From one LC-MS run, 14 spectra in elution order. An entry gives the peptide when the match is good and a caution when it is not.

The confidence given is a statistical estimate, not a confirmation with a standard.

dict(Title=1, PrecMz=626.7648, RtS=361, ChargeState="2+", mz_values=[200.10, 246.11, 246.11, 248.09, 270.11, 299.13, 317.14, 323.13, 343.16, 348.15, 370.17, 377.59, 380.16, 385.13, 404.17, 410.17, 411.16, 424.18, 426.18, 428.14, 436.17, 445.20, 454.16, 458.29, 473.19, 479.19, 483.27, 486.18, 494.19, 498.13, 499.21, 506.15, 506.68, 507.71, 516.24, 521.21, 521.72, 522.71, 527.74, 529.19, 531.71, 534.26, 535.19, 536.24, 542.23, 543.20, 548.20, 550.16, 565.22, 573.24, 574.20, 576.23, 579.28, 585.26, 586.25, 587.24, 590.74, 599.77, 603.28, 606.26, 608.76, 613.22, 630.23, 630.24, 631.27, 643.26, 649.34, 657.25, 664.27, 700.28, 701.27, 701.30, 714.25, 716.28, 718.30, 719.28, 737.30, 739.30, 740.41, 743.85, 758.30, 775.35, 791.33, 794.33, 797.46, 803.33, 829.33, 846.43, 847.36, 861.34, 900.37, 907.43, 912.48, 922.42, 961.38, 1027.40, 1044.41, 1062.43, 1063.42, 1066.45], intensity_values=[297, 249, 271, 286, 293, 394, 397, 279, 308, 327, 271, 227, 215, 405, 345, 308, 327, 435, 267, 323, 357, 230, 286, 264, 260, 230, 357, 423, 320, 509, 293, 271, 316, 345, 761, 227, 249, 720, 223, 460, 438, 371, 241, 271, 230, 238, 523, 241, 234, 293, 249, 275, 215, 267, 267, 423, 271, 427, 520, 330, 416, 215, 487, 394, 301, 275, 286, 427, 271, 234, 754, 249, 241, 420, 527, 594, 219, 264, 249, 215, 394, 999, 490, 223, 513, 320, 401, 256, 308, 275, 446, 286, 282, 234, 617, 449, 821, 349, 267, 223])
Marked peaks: {"737.30": "y8", "246.11": "b3", "317.14": "b4", "516.24": "b6", "603.28": "b7", "718.30": "b8", "961.38": "b11", "1062.43": "b12", "719.28": "y8-H2O", "299.13": "b4-H2O", "370.17": "b5-H2O", "499.21": "b6-NH3", "585.26": "b7-H2O", "586.25": "b7-NH3", "700.28": "b8-H2O", "701.27": "b8-NH3", "829.33": "b10-NH3", "1044.41": "b12-H2O"}
Assignment: ASSAAQSDAGDTTA
Estimated confidence: very high

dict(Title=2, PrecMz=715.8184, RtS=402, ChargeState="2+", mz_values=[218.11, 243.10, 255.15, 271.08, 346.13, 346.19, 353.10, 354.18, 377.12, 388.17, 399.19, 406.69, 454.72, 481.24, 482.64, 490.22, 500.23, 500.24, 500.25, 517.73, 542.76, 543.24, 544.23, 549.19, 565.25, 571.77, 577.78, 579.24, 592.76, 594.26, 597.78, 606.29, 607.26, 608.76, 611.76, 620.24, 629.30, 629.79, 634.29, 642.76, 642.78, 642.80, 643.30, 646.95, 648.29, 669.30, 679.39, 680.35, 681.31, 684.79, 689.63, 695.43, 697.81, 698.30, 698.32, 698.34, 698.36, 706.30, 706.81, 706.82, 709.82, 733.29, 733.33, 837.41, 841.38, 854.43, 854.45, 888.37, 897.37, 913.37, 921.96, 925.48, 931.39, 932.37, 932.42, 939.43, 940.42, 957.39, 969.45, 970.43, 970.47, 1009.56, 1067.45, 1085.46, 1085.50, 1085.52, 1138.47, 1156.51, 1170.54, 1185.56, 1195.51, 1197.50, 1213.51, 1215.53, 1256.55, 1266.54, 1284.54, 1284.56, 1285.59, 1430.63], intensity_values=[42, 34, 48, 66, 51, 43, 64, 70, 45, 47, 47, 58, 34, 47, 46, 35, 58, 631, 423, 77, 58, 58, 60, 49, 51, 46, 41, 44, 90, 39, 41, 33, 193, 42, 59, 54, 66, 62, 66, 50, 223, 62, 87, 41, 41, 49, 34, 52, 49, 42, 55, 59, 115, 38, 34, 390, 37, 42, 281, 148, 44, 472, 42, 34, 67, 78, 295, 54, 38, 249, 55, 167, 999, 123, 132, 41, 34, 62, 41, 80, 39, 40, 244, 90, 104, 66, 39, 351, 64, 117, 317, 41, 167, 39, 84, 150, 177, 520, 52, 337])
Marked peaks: no ion series assigned
Assignment: no peptide assigned

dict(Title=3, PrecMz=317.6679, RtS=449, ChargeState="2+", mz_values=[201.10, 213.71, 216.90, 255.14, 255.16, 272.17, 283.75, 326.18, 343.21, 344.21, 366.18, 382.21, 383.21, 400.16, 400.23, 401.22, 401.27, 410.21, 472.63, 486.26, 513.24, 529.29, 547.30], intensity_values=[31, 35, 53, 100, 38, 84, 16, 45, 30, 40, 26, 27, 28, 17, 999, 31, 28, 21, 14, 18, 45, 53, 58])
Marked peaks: no ion series assigned
Assignment: no confident match

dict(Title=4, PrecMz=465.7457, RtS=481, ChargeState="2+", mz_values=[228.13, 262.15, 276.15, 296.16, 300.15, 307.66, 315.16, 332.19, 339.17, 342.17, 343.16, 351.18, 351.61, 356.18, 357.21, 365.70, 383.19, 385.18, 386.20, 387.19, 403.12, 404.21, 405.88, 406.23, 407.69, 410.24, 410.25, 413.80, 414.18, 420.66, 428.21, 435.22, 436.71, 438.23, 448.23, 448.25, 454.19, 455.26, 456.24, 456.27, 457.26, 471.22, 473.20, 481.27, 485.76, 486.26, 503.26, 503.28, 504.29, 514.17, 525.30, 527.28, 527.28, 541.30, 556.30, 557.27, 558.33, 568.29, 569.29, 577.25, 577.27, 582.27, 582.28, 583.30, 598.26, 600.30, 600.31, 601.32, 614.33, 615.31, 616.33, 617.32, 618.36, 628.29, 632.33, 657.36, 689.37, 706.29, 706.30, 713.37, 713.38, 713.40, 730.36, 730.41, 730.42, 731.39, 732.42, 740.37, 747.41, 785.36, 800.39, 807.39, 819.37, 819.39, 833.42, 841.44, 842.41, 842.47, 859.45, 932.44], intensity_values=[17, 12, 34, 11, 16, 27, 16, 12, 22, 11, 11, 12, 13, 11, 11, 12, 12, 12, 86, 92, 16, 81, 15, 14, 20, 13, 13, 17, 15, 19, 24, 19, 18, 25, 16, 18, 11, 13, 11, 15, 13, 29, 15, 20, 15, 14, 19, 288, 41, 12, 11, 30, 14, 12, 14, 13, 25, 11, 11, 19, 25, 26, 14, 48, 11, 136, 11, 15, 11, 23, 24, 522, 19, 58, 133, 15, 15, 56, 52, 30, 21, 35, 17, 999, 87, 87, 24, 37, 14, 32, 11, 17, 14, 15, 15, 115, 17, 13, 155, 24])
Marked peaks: no ion series assigned
Assignment: no reliable match

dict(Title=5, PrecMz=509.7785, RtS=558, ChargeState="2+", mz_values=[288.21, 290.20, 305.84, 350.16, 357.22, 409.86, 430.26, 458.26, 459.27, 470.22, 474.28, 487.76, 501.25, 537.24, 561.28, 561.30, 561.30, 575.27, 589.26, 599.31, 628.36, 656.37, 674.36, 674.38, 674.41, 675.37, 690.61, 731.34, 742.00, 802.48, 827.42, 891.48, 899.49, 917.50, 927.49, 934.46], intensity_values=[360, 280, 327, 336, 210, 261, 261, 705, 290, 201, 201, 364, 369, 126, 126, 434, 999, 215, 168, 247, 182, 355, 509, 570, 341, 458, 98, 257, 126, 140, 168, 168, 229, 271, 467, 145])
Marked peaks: no ion series assigned
Assignment: no peptide assigned

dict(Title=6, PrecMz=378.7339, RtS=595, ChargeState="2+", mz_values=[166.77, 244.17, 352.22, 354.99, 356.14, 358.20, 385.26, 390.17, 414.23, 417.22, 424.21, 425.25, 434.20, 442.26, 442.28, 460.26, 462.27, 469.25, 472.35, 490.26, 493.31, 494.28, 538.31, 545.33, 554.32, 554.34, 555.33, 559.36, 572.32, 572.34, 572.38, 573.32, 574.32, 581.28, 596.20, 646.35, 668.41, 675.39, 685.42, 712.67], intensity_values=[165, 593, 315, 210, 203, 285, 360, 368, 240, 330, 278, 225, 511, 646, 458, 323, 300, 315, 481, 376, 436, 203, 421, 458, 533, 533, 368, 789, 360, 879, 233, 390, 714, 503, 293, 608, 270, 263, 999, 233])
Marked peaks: {"244.17": "y2", "572.34": "y5", "685.42": "y6"}
Assignment: ALLTNPK
Estimated confidence: low

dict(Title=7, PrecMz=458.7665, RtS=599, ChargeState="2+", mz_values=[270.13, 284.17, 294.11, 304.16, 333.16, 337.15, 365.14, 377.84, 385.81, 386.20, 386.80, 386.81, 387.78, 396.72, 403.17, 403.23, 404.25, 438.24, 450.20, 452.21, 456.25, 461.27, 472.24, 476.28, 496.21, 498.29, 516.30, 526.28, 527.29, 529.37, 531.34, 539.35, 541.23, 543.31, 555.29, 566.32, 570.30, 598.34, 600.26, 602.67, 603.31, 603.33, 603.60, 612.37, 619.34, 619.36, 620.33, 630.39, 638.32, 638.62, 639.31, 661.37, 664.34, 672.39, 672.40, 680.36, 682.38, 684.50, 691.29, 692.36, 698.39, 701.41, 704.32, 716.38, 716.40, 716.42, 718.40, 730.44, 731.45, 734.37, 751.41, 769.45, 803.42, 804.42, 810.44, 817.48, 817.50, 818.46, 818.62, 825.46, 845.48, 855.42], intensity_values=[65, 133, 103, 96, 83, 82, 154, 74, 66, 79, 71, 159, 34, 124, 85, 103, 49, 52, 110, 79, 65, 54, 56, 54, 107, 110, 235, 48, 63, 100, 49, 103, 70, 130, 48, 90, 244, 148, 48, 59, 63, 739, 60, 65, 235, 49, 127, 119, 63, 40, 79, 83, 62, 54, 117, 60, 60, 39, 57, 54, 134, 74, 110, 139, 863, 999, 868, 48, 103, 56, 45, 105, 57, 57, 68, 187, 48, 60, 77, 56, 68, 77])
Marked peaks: {"284.17": "y2", "456.25": "y4", "603.33": "y5", "716.42": "y6", "461.27": "b4", "438.24": "y4-H2O", "698.39": "y6-H2O"}
Assignment: TVIFATHK
Estimated confidence: low

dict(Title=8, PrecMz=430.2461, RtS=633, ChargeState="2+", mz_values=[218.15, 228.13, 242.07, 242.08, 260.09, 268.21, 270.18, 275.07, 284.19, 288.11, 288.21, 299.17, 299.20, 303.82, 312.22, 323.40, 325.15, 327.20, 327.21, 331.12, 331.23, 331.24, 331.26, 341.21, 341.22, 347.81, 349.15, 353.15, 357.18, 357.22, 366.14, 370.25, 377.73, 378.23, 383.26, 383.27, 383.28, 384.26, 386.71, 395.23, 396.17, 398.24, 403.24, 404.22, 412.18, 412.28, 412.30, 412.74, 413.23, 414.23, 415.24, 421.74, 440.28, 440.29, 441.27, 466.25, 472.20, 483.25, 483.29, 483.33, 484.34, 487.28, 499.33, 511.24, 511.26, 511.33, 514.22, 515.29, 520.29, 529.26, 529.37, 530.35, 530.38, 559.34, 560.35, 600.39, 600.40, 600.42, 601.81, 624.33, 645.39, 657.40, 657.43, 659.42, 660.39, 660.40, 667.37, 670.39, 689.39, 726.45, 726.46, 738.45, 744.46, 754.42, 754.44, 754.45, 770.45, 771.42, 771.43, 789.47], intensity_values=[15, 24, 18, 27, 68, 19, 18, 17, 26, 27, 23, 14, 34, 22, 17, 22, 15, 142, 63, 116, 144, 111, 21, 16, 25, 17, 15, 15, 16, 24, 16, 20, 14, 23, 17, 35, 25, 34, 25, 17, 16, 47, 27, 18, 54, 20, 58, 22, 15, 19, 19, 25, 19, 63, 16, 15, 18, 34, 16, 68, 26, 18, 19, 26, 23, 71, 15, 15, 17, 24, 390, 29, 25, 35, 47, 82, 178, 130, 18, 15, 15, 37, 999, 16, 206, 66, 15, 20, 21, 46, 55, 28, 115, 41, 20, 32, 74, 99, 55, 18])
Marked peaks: {"218.15": "y2", "331.24": "y3", "529.37": "y5", "600.40": "y6", "657.43": "y7", "744.46": "y8", "260.09": "b3", "331.12": "b4", "529.26": "b6", "726.46": "y8-H2O", "242.08": "b3-H2O", "412.18": "b5-H2O", "511.24": "b6-H2O", "624.33": "b7-H2O", "228.13": "internal-GAV", "284.19": "internal-VIA", "312.22": "internal-VVI", "327.20": "internal-GAVV"}
Assignment: DSGAVVIAK
Estimated confidence: very high

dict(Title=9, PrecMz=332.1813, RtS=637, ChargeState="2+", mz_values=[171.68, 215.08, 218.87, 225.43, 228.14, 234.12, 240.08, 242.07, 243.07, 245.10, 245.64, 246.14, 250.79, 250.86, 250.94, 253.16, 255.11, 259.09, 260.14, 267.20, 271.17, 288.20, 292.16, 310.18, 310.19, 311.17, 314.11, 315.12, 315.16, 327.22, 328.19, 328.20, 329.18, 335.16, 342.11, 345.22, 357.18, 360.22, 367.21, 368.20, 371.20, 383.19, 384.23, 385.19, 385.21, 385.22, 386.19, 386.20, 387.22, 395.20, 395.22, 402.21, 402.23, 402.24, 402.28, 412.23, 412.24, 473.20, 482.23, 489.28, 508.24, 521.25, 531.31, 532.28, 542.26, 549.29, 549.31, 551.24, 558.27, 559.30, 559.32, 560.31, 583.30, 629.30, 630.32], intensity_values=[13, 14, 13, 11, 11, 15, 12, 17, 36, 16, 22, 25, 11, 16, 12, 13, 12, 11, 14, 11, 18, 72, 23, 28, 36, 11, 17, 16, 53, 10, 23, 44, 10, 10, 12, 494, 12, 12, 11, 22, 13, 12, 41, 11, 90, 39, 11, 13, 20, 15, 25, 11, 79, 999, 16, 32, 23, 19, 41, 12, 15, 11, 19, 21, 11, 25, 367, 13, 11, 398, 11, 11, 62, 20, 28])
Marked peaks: no ion series assigned
Assignment: no peptide assigned

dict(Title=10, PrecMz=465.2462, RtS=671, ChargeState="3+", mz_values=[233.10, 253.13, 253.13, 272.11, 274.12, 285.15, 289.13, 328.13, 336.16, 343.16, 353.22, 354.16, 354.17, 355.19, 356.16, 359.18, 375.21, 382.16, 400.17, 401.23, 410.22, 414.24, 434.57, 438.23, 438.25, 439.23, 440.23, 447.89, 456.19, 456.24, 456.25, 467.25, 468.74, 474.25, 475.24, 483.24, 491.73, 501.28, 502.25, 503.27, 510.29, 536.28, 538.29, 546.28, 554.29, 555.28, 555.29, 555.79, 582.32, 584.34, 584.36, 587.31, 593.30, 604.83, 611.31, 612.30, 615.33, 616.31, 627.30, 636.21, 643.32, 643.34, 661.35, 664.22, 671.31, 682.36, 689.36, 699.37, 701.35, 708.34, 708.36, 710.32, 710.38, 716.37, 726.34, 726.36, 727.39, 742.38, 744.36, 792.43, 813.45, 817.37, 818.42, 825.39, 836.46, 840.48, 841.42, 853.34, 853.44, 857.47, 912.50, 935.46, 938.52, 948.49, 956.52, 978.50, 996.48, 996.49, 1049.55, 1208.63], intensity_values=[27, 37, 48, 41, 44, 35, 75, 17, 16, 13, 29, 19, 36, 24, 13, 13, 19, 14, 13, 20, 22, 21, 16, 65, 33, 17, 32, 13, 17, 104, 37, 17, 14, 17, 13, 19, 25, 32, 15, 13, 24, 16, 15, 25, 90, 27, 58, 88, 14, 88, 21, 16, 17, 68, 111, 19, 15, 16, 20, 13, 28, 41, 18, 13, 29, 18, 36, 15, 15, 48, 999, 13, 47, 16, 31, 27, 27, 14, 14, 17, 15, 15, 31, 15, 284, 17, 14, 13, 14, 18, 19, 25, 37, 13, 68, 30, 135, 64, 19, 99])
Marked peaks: no ion series assigned
Assignment: no reliable match

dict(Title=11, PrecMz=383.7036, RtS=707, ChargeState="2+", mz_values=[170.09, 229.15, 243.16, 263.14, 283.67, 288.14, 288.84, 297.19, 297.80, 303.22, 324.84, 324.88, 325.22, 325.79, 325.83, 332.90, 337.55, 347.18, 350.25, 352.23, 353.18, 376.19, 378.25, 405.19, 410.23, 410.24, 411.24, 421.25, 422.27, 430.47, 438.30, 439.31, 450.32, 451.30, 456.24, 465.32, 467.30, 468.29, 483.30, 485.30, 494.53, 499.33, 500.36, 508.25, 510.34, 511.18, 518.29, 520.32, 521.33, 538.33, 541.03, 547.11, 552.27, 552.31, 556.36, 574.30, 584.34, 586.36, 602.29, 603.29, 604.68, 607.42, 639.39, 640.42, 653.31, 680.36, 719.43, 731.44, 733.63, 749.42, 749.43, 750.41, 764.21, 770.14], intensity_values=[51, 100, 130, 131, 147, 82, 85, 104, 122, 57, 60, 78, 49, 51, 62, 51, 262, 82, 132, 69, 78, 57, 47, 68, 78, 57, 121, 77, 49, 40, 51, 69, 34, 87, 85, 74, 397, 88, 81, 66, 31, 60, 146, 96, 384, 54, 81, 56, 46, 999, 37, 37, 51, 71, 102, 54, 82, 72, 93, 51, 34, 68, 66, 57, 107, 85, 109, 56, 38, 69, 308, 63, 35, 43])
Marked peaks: no ion series assigned
Assignment: unidentified

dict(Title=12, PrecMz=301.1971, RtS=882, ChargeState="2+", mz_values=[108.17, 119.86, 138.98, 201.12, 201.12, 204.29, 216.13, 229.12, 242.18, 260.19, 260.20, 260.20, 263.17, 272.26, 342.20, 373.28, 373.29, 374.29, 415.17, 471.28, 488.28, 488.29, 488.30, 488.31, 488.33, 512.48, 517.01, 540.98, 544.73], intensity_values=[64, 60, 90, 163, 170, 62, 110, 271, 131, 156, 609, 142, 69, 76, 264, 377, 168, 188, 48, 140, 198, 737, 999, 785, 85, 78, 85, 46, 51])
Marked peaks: no ion series assigned
Assignment: unidentified

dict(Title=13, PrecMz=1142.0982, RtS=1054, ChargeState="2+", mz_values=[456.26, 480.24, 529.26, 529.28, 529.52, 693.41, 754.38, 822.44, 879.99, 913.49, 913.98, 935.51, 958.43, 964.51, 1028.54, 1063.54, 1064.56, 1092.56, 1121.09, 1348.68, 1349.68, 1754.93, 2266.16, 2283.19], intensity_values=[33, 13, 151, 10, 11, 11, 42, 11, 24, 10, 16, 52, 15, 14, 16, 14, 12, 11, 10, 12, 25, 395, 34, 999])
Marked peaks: no ion series assigned
Assignment: unidentified

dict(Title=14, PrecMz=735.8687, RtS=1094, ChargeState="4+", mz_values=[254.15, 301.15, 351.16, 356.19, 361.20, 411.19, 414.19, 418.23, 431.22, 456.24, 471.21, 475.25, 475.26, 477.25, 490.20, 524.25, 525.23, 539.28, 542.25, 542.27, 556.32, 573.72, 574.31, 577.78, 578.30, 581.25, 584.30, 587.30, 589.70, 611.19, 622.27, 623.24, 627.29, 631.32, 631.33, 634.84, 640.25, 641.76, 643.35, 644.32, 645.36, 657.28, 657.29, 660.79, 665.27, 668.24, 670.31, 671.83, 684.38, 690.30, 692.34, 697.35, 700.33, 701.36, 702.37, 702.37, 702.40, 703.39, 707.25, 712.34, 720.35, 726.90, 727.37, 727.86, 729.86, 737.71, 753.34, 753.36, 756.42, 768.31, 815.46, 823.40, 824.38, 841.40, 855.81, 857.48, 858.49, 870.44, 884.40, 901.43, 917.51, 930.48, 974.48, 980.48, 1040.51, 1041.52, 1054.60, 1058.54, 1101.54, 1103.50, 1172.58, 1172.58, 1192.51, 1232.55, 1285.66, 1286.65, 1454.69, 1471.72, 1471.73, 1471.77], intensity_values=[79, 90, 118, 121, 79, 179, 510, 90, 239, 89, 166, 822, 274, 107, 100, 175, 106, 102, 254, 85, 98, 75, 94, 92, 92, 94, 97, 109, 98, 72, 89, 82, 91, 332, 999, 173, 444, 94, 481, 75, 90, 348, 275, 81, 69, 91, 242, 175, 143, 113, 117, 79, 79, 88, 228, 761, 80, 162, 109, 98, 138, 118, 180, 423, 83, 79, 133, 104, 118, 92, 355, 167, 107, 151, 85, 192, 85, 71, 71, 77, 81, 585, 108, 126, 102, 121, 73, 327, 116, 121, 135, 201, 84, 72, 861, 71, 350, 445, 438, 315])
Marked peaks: no ion series assigned
Assignment: unassigned

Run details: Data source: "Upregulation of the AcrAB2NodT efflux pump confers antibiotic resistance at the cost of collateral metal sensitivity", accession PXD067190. The origin of the sample is Caulobacter vibrioides. Sample conditions: material: whole cells (total protein fraction). The proteins were cleaved with trypsin. Recorded on timsTOF Pro.